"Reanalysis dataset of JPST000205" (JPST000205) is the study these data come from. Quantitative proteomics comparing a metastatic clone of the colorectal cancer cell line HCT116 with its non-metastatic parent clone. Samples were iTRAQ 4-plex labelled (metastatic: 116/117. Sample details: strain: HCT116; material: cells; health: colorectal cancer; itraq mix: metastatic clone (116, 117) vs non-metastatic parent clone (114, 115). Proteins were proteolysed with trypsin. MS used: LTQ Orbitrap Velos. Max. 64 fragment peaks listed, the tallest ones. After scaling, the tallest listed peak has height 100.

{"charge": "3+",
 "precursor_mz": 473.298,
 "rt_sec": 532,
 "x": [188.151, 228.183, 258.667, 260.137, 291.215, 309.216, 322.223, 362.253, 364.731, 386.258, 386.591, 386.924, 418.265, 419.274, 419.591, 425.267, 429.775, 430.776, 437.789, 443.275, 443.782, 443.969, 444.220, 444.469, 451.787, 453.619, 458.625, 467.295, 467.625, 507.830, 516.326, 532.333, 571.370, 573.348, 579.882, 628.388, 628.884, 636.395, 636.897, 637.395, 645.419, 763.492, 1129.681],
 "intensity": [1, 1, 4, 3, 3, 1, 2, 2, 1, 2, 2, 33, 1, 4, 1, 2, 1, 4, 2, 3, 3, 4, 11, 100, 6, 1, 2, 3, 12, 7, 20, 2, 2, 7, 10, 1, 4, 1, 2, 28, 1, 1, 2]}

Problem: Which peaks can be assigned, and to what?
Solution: y1 (291.215), y2 (362.253), y3 (419.274), y4 (516.326), y4^2 (258.667), y7^2 (443.782), y8^2 (579.882), y8^3 (386.924), b1 (260.137), b2 (532.333), b3 (645.419), b5^2 (451.787), y8-NH3^2 (571.370), b3-NH3 (628.388), b4-H2O^2 (364.731), b5-NH3^2 (443.275), parent-H2O^3 (467.295), parent-NH3^3 (467.625)

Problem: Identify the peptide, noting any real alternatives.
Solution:
1. (+144.10)-DK(+144.10)ITRPGAK(+144.10) - 99%